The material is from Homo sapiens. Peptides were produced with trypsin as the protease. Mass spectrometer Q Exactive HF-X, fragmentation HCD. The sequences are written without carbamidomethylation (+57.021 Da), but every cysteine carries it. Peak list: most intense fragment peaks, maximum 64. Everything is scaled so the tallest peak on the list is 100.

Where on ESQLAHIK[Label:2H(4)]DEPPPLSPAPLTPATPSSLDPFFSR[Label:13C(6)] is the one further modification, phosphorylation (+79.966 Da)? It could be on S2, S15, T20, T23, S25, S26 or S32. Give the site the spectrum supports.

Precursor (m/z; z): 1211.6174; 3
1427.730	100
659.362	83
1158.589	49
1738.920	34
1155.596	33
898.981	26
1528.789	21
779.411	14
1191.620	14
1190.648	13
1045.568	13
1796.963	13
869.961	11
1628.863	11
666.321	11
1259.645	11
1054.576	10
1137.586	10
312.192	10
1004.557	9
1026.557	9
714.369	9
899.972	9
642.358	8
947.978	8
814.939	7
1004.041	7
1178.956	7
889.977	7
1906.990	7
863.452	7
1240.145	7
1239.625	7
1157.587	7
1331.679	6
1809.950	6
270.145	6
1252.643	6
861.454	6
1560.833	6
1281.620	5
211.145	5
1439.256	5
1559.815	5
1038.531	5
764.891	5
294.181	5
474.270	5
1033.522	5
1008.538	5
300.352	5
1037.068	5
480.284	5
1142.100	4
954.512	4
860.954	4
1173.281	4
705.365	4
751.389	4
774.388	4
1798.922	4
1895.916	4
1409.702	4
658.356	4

Agreement with y16++ at 869.961, y14 at 1528.789 and y16 at 1738.920 is found for S15 but not for T20. It is S15, and not T23, that fits y16++ at 869.961, y14 at 1528.789 and y16 at 1738.920. The ion evidence from y10 at 1158.589, y14 at 1528.789 and y16 at 1738.920 matches a modified S15 and not a modification on S25. The location is S15: ESQLAHIK[Label:2H(4)]DEPPPLS[Phospho]PAPLTPATPSSLDPFFSR[Label:13C(6)].

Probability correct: 99%
Marked peaks:
PL internal 211.145
TPA internal 270.145
PLT-H2O internal 294.181
PLT internal 312.192
PAPLT internal 480.284
y5 659.362
b6 666.321
y13-H2O++ 705.365
y13++ 714.369
y14++ 764.891
y6 774.388
b7 779.411
b15-H3PO4++ 814.939
y16-H2O++ 860.954
y16-NH3++ 861.454
b16-H3PO4++ 863.452
y16++ 869.961
b17-H3PO4++ 898.981
b17++ 947.978
b19-H3PO4++ 1004.041
b9-H2O 1008.538
b9 1026.557
b20-H3PO4++ 1054.576
b10-H2O 1137.586
y22-H3PO4++ 1142.100
b10 1155.596
y10 1158.589
precursor-H3PO4+++ 1178.956
y23-H3PO4++ 1190.648
y23++ 1239.625
b11 1252.643
y11 1259.645
b12-H2O 1331.679
y13 1427.730
y14 1528.789
b30-H3PO4++ 1560.833
b15-H3PO4 1628.863
y16 1738.920
b17-H3PO4 1796.963
y17 1809.950
y18 1906.990